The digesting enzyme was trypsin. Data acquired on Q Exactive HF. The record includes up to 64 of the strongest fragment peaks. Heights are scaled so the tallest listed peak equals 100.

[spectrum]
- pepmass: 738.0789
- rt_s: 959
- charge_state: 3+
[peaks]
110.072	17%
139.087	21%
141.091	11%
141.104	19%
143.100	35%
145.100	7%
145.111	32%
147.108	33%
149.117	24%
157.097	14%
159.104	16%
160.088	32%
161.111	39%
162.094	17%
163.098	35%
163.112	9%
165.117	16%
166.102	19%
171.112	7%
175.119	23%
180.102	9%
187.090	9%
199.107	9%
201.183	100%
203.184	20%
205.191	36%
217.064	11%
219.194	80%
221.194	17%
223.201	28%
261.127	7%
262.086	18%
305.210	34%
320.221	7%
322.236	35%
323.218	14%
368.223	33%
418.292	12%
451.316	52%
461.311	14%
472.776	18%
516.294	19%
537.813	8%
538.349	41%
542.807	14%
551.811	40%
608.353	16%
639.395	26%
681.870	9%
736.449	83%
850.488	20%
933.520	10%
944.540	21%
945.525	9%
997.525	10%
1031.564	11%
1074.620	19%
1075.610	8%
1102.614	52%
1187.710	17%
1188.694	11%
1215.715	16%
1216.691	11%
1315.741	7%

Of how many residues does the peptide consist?
It contains 15 residues.

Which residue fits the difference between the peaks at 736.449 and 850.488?
With a residue mass of 114.043, asparagine (N) matches the gap of 114.039.

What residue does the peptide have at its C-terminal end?
It is lysine (K).

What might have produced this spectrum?
[iTRAQ8plex]-RPISADSAIM[Oxidation]NPTSK[iTRAQ8plex] (almost certain)

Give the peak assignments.
305.210 is tag ion, 451.316 is y1, 461.311 is b1, 472.776 is b6²⁺, 516.294 is b7²⁺, 538.349 is y2, 542.807 is b8-H2O²⁺, 551.811 is b8²⁺, 608.353 is b9²⁺, 639.395 is y3, 681.870 is b10²⁺, 736.449 is y4, 850.488 is y5, 944.540 is b6, 997.525 is y6, 1031.564 is b7, 1074.620 is a8, 1102.614 is b8